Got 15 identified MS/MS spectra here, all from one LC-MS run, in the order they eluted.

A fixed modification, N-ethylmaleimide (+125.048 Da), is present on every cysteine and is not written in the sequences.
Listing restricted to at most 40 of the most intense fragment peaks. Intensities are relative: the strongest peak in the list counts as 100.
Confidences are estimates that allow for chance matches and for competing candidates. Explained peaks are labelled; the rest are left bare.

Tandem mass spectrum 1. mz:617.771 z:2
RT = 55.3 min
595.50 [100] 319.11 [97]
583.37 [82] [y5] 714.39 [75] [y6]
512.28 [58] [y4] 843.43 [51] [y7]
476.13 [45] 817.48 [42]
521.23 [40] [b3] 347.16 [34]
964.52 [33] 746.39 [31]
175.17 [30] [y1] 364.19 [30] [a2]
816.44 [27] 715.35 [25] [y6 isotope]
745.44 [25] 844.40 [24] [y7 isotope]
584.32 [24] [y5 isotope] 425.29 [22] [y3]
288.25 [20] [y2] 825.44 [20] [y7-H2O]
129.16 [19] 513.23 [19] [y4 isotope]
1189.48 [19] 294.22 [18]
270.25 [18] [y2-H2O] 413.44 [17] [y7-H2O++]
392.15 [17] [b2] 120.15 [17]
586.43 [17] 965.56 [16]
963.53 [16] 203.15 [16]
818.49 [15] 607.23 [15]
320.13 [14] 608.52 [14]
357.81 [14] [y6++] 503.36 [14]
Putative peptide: CYEMASHLR - almost certain
Bond coverage: 7 of 8 | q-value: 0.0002 | Stretches of unproven order: C1-Y2

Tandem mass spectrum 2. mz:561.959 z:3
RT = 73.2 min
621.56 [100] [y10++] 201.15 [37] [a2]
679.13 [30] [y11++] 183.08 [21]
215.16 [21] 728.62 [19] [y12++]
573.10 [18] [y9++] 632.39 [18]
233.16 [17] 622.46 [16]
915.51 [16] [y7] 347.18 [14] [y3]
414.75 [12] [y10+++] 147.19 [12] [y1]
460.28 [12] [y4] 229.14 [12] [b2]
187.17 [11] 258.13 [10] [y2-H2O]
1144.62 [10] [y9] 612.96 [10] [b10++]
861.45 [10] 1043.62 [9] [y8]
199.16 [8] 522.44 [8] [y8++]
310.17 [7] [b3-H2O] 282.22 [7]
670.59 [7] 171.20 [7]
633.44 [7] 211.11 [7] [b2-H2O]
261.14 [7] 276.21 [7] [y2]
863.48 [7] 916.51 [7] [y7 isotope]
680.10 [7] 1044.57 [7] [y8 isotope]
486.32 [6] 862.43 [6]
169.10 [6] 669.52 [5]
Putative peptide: EVVDPTKCNLLAEK - almost certain
Bond coverage: 10 of 13 | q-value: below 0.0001 | From protein: Alpha-2-HS-glycoprotein (AHSG, P12763) | Stretches of unproven order: E1-V2, C8-L10

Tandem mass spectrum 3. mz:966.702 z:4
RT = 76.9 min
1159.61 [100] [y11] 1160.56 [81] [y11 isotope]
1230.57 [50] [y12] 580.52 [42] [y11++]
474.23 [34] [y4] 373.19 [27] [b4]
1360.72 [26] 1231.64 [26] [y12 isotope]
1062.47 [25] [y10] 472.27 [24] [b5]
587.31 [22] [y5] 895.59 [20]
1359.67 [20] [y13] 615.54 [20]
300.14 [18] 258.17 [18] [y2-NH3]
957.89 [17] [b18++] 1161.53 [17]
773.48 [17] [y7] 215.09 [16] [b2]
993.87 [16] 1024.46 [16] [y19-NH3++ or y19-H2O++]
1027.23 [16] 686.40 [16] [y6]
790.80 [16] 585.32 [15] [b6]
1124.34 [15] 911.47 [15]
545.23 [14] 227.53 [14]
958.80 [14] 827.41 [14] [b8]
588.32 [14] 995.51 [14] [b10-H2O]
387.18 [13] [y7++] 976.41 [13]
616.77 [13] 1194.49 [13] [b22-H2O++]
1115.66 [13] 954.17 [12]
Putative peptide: VDTGVILEEGELKDDGEDSEM(ox)QVEAPSDSSVIAQQK - highly likely
Bond coverage: 14 of 35 | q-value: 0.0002 | From protein: Cleavage and polyadenylation specificity factor subunit 2 (CPSF2, Q9P2I0) | Stretches of unproven order: V1-D2, T3-G4, L7-E8, E9-D18, S19-V23, S27-S29, A33-K36

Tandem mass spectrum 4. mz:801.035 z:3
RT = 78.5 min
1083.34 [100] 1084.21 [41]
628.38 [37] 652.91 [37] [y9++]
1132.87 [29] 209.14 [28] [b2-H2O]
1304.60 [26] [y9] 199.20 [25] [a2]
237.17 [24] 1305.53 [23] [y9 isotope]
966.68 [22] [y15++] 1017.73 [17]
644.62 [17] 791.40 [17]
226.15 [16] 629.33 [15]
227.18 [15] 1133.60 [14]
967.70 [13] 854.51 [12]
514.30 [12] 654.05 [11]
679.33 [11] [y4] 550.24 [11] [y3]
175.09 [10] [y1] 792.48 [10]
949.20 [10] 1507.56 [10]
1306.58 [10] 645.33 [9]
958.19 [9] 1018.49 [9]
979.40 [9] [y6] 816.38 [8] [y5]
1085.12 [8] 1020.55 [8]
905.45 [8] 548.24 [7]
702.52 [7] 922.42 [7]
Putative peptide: ILENPQSLSDPNNYHEFCR - highly likely
Bond coverage: 7 of 18 | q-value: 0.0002 | Stretches of unproven order: I1-N4, P5-D10, P11-N13, F17-C18

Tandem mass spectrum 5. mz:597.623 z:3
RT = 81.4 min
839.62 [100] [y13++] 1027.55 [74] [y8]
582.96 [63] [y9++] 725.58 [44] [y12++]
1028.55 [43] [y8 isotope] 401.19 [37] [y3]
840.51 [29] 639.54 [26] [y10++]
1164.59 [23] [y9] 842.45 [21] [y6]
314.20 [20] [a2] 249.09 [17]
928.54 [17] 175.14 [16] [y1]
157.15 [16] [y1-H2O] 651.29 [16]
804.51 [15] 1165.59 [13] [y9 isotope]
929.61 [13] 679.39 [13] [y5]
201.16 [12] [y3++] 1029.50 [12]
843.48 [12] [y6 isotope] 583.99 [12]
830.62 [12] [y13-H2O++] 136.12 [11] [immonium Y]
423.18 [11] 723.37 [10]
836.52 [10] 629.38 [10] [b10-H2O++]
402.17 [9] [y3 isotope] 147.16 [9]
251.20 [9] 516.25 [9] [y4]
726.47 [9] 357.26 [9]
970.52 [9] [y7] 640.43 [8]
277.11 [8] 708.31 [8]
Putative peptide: ICGDIHGQYYDLLR - almost certain
Bond coverage: 11 of 13 | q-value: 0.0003 | Stretches of unproven order: G3-D4

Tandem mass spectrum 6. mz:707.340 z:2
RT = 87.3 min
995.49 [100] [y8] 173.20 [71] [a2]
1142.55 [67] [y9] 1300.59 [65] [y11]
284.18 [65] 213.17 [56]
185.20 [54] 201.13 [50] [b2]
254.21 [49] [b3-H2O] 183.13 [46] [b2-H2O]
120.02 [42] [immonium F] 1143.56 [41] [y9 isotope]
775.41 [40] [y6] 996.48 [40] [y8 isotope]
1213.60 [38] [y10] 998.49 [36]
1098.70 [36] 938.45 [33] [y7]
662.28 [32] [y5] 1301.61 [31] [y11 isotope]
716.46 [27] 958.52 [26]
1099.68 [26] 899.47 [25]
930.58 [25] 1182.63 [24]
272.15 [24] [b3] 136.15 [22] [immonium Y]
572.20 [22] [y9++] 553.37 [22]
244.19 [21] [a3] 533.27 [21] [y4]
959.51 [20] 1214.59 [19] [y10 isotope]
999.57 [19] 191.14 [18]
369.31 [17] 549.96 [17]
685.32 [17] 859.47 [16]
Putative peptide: ISAFGYLECSAK - almost certain
Bond coverage: 8 of 11 | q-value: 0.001 | From protein: Rho-related GTP-binding protein RhoC (RHOC, P08134) | Stretches of unproven order: C9-K12

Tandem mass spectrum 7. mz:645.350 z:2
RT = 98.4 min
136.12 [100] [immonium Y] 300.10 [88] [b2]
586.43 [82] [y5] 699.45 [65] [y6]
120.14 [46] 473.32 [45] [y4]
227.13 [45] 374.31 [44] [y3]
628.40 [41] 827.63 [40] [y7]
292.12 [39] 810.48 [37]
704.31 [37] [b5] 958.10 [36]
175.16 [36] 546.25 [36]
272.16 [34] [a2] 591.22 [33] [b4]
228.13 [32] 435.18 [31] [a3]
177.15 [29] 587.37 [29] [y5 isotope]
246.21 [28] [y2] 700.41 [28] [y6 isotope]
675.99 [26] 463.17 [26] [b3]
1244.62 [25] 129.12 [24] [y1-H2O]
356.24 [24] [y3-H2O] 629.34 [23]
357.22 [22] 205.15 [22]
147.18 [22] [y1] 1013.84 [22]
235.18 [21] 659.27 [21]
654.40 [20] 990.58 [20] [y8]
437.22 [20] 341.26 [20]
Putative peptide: CAYQILVQVK - almost certain
Bond coverage: 8 of 9 | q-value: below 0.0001 | Stretches of unproven order: C1-A2

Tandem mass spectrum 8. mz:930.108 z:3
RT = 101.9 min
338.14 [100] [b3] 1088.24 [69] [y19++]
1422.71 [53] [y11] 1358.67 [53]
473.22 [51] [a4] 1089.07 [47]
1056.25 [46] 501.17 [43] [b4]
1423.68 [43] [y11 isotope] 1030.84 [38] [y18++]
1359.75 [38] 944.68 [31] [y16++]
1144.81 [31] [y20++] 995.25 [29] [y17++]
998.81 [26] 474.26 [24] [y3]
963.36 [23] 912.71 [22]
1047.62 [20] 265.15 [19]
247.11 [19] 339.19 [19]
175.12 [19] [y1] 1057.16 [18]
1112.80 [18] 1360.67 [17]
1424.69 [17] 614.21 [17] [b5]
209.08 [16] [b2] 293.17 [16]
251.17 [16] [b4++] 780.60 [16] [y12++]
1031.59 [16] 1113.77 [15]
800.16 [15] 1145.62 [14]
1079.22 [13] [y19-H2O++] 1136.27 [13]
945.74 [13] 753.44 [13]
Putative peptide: (pyro)-QPEYLDATGGTLHPYQM(ox)EGLNWLR - highly likely
Bond coverage: 11 of 23 | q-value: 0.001 | Stretches of unproven order: Q1-P2, G9-L12, P14-N21, W22-L23

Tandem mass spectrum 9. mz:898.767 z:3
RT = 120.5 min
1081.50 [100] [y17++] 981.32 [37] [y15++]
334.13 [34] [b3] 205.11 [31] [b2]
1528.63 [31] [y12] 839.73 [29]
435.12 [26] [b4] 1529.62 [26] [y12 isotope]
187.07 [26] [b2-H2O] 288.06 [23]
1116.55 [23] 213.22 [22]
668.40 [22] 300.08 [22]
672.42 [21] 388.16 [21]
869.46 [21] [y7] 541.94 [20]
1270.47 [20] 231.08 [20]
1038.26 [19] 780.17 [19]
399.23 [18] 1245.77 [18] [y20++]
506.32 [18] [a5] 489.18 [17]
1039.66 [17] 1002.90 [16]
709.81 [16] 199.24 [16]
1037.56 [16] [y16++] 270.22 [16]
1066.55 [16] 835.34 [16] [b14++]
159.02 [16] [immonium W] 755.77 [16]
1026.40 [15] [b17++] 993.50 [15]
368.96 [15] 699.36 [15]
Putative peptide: FGETVSIVFWTDTWRPESFFDK - highly likely
Bond coverage: 10 of 21 | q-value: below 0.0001 | Stretches of unproven order: F1-G2, V8-W10, T11-W14, P16-E17, S18-K22

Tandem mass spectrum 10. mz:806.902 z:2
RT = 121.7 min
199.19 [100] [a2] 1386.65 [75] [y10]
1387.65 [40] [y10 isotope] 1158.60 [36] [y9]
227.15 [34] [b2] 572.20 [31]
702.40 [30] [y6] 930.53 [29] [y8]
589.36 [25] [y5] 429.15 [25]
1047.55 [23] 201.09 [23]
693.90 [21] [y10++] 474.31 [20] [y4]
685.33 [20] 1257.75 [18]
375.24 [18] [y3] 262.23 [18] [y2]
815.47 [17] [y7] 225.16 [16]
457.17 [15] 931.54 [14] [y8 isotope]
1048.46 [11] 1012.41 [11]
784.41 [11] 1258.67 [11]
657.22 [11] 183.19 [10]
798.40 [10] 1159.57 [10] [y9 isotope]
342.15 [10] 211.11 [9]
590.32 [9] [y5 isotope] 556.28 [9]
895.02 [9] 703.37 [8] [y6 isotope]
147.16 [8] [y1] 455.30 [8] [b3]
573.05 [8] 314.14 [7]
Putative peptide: LICCDILDVLDK - almost certain
Bond coverage: 10 of 11 | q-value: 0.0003 | Stretches of unproven order: none

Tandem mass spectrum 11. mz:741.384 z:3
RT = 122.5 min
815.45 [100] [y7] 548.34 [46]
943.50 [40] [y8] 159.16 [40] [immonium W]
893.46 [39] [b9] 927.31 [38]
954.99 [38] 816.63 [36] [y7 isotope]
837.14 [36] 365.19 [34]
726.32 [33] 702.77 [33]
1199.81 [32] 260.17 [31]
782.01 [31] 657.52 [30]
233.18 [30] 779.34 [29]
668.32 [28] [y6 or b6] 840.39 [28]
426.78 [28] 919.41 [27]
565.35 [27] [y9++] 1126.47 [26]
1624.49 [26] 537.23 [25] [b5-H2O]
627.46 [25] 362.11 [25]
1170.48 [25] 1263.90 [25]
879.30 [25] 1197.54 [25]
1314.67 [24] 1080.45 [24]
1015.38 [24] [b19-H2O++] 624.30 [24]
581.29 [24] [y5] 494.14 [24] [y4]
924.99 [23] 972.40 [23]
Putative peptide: APWSLLGPALSWQFSSYVGR - highly likely
Bond coverage: 6 of 19 | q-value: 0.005 | From protein: Signal transducer and activator of transcription 2 (STAT2, P52630) | Stretches of unproven order: A1-A9, L10-S11, F14-S15, Y17-R20

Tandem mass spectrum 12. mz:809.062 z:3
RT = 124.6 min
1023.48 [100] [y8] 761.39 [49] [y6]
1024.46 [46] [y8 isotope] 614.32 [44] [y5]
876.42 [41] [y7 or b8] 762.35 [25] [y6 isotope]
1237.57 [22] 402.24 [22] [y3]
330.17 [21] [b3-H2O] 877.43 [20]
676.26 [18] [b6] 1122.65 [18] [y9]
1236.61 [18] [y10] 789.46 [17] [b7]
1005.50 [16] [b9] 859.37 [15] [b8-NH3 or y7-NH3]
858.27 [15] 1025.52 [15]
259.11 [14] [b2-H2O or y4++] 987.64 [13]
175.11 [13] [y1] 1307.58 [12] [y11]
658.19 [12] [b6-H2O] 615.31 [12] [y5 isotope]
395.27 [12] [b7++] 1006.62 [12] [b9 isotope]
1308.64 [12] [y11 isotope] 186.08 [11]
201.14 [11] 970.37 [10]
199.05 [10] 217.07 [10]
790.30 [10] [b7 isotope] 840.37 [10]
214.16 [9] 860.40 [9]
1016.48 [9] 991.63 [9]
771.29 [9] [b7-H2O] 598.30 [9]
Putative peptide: EM(ox)ALNTLSEIANVFDFPDLNR - almost certain
Bond coverage: 11 of 20 | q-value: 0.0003 | Stretches of unproven order: E1-T6, S8-E9, F14-D15, P17-D18, L19-N20

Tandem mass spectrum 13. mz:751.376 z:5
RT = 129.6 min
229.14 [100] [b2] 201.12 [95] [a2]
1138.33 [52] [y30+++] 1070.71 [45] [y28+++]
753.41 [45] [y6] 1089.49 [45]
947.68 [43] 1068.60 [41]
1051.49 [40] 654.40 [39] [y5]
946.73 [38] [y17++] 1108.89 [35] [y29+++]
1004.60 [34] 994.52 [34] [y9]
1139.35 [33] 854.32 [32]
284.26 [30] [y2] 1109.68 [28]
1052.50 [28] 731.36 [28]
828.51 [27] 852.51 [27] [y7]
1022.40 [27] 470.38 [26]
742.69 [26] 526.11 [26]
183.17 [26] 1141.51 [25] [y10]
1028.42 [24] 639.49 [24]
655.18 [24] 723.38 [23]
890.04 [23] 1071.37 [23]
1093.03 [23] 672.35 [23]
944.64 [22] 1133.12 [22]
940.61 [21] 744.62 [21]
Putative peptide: LDLSDEEAVHYM(ox)QSLIDESVHALFAAVVEQIHK - highly likely
Bond coverage: 11 of 32 | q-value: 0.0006 | Stretches of unproven order: L1-D2, E6-I16, D17-L23, E29-I31, H32-K33

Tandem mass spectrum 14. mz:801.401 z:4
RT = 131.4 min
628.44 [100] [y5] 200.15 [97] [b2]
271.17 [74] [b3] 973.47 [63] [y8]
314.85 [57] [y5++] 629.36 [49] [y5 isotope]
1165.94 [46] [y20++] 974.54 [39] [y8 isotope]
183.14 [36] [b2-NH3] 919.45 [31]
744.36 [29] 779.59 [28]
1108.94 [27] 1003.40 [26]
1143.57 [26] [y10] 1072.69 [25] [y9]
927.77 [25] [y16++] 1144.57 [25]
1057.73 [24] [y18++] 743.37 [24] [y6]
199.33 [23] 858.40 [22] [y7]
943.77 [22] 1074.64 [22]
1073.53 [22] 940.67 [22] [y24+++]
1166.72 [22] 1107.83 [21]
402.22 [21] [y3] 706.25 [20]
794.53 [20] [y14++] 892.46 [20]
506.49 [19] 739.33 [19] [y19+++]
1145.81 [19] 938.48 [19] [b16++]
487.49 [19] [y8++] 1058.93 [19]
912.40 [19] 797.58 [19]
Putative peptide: AQALM(ox)DNIDTFIEHLFALAVDDDPEVRK - almost certain
Bond coverage: 16 of 27 | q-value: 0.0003 | Stretches of unproven order: A1-Q2, M5-I8, F11-I12, E13-H14, L15-F16, A17-L18, P24-E25, V26-K28

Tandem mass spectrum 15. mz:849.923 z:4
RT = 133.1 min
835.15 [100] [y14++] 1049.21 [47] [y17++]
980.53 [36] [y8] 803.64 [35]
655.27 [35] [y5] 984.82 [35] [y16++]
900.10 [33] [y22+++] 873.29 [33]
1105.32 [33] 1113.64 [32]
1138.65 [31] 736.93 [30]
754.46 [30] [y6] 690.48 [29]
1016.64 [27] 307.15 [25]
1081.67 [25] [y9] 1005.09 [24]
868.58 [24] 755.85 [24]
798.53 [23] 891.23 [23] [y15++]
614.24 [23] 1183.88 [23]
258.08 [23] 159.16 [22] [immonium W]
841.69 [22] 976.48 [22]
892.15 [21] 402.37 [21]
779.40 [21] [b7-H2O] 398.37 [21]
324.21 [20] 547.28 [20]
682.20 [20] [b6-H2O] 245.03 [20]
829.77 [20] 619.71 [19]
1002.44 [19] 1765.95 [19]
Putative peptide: VEQELTPDM(ox)LQEWLDELTETLLVVHM(ox)PR - highly likely
Bond coverage: 9 of 27 | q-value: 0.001 | From protein: Antithrombin-III (SERPINC1, P41361) | Stretches of unproven order: V1-T6, P7-Q11, D15-E19, V24-R28

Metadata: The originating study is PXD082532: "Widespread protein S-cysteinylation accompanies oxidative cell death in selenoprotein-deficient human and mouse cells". The study's record names Homo sapiens and Mus musculus. For digestion, trypsin was used. Fragmentation by HCD; spectra measured on Orbitrap Fusion Lumos. Expect fragment mass errors of up to 0.5 m/z.